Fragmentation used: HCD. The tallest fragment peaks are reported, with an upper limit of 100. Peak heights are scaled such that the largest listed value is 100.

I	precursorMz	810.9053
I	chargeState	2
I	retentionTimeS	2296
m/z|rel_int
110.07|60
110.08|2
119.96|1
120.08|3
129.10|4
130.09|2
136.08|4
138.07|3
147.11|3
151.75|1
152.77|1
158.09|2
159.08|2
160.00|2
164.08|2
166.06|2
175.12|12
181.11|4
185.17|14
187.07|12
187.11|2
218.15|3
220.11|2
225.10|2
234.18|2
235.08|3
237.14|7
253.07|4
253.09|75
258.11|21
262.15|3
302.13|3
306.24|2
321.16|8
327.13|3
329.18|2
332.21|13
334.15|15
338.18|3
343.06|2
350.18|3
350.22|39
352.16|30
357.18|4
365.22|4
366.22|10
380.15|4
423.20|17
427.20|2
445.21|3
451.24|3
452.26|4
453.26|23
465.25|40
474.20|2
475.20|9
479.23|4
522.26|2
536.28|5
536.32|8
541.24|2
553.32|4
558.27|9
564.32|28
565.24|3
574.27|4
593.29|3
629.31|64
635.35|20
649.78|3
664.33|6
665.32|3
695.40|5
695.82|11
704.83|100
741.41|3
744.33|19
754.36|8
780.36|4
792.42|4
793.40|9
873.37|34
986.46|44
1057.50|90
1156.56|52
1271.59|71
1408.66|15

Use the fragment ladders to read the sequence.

Since the precursor at m/z 810.9053 has charge 2+, its neutral mass is 1619.796 Da.

y series, C-terminal residue first, counted from water plus a proton (19.018):
y1 175.12: +156.10 = R
y2 338.18: +163.06 = Y
y4 558.27: +220.09 = a gap, perhaps G + Y
y5 629.31: +71.04 = A
y6 744.33: +115.02 = D
y7 873.37: +129.04 = E
y8 986.46: +113.09 = L/I
y9 1057.50: +71.04 = A
y10 1156.56: +99.06 = V
y11 1271.59: +115.03 = D
y12 1408.66: +137.07 = H
Gap between the last y ion and the whole peptide (MH+): 212.14 = a gap, perhaps L/I + V

Reading from the N-terminal end, the b series starts at a proton (1.007):
b? 350.22: +349.21 = a stretch that the mass alone does not identify
b? 465.25: +115.03 = D
b? 564.32: +99.07 = V
b? 635.35: +71.03 = A

Sequence with mass gaps: (212.14 Da)HDVALEDA(220.09 Da)YR. I and L are not distinguished.

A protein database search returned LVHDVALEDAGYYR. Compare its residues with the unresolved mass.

212.14 Da is LV, whose residues add up to 212.152.
220.09 Da is GY, whose residues add up to 220.085.
Peptide mass: 1619.794 Da (calculated).

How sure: high
Assigned peaks: y12(2+) (704.83) | y9 (1057.50) | internal-HD (253.09) | y11 (1271.59) | y5 (629.31) | immonium H (110.07) | y10 (1156.56) | y8 (986.46) | b4 (465.25) | b3 (350.22) | y7 (873.37) | internal-VHD (352.16) | b5 (564.32) | b6 (635.35) | y6 (744.33) | internal-HDVA (423.20) | y12 (1408.66) | a2 (185.17) | b3-H2O (332.21) | y1 (175.12) | internal-DA (187.07) | y12-H2O(2+) (695.82) | y4 (558.27) | a5 (536.32) | y2-NH3 (321.16) | y13(2+) (754.36) | internal-VH (237.14) | immonium Y (136.08) | y2 (338.18) | internal-YY (327.13) | y4-NH3 (541.24) | internal-HD-CO (225.10) | y1-NH3 (158.09) | internal-DA-CO (159.08)